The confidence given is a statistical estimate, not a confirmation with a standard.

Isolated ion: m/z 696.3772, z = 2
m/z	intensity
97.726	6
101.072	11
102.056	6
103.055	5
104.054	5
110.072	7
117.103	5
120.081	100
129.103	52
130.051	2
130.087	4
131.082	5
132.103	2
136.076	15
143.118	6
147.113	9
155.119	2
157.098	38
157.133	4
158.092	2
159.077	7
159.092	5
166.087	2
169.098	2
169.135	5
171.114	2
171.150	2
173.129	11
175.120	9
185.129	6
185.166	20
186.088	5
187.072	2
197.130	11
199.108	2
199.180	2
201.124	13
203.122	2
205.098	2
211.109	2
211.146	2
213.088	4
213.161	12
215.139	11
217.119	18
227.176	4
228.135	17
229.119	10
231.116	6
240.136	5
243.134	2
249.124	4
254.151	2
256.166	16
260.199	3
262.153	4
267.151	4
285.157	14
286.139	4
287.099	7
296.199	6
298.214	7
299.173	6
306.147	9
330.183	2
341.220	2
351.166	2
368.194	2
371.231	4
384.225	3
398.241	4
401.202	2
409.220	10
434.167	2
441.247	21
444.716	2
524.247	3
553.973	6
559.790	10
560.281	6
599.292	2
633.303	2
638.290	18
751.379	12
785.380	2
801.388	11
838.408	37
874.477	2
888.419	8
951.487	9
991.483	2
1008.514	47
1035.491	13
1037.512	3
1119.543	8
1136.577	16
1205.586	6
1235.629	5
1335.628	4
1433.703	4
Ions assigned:
mz,ion
175.120,y1
262.153,y2
409.220,y3
524.247,y4
638.290,y5
751.379,y6
838.408,y7
951.487,y8
1008.514,y9
1136.577,y10
1235.629,y11
157.098,b1
256.166,b2
384.225,b3
441.247,b4
158.092,y1-NH3
991.483,y9-NH3
1119.543,y10-NH3
559.790,y10-H2O(2+)
560.281,y10-NH3(2+)
129.103,a1
143.118,int(GL-CO)
171.114,int(GL)
173.129,int(LS-CO)
186.088,int(QG)
201.124,int(LS)
228.135,int(VQ)
285.157,int(VQG)
299.173,int(QGL)
371.231,int(GLSI)
398.241,int(VQGL)
101.072,immonium Q
120.081,immonium F
Interpretation: [Carbamyl]-IVQGLSINDFSR, 90%
Formula: C60H98N18O20 | Calculated mass: 1390.7205 Da | Mass error: +13.9 ppm | Explained intensity: 60% | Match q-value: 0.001

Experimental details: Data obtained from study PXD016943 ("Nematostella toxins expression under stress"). The sample material stems from Nematostella vectensis. The sample: material: whole polyps (3 females pooled); strain: North Carolina population; treatment: control (20 °C, normal conditions). Proteins were subjected to digestion with trypsin. These are HCD spectra acquired on Q Exactive.